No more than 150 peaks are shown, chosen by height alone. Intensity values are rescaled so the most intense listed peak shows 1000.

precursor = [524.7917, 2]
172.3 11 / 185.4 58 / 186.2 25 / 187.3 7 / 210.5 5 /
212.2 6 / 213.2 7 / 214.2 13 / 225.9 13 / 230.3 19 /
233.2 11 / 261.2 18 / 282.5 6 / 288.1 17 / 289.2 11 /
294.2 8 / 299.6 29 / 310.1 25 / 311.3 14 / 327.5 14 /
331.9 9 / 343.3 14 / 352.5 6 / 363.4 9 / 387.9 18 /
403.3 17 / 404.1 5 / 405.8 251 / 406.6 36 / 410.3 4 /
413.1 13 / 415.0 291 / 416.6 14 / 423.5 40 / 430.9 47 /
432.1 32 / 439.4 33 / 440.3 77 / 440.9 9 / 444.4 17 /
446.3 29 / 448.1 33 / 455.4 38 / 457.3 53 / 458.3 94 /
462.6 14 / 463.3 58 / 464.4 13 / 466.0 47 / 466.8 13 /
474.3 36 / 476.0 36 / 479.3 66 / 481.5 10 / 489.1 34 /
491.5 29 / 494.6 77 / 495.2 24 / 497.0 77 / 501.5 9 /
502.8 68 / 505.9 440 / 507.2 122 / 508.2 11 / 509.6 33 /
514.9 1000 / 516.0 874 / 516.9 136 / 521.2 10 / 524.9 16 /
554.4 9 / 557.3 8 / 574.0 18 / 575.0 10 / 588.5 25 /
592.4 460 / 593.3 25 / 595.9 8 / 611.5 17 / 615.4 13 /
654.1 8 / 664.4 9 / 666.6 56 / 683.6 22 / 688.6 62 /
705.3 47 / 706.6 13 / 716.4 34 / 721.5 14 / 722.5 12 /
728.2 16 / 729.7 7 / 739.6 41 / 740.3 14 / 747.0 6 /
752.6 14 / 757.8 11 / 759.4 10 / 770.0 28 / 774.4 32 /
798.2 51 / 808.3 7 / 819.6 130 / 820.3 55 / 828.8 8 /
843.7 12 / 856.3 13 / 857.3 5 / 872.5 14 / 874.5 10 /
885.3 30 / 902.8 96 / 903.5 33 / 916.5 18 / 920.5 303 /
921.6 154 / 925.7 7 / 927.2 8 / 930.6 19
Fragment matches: 592.4 y5+; 920.5 y8+; 921.6 y8+ isotope; 819.6 y7+; 440.3 b4-NH3+; 457.3 b4+; 739.6 b7+; 439.4 b4-H2O+; 310.1 y2+; 495.2 y4+
Possible peptides:
1. KTNLPGQYK (prob. 99%)
Monoisotopic mass: 1047.5713 Da
Backbone bonds with an ion: 5 of 8
Protein: Glyoxal oxidase (M408DRAFT_283529, A0A0C2W837)
Protein positions: 428-436
Organism: Serendipita vermifera
Neutral mass: 1047.569 Da

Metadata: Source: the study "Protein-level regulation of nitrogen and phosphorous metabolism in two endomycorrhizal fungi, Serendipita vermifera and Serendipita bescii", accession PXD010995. The sample was prepared from Serendipita vermifera MAFF 305830. Sample details: method: 2D LC-MS/MS, LTQ Orbitrap. The protease here was trypsin. Fragments were measured at unit resolution, so match them within 0.5 m/z.